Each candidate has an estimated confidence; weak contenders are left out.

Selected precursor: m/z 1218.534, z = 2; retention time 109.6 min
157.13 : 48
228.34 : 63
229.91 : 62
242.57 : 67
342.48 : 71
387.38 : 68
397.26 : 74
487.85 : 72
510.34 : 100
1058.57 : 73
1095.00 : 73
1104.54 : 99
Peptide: WTDQDDDEDLVDTC[+57.0215]AFLHIK 60%
Neutral mass: 2435.053 Da
Peak assignments: y3 = 397.26; y4 = 510.34; y9 = 1104.54

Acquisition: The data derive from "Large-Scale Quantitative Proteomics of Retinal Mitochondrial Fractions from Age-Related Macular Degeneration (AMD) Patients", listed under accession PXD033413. Organism of origin: Homo sapiens. Protease for the digest: trypsin. The mass spectrometer was Orbitrap Fusion Lumos.